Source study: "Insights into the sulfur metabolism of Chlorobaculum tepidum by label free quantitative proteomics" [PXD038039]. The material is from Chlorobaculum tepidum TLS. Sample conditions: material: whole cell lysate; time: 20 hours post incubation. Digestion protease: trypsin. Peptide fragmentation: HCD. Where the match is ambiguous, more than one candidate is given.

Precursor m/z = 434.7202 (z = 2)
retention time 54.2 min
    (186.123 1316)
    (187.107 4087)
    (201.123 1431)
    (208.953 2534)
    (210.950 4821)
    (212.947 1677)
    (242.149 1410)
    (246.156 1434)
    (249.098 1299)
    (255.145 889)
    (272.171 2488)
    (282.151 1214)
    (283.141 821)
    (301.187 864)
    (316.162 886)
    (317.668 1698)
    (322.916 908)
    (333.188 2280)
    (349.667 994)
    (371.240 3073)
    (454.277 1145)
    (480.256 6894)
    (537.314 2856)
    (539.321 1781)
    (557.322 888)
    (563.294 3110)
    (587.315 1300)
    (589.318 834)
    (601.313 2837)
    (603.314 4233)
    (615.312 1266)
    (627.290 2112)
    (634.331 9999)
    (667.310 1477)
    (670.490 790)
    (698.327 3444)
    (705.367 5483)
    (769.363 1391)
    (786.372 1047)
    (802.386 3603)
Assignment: VAAM[Oxidation]FSAR [99%]
Formula: C37H61N11O11S
Share of listed intensity explained: 44%
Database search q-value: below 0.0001
From protein: Acetolactate synthase small subunit (ilvN, Q8KER6)
Taxon: Chlorobaculum tepidum
Observed mass: 867.426 Da
Stretches of unproven order: A7-R8
Fragment matches: y6-CH4SO 634.331 | y4 480.256 | y7-CH4SO 705.367 | y6 698.327 | y5-CH4SO 563.294 | y3 333.188 | y5 627.290 | y6-CH4SO^2 317.668 | y2 246.156 | b3 242.149 | y7 769.363 | y6^2 349.667 | y3-NH3 316.162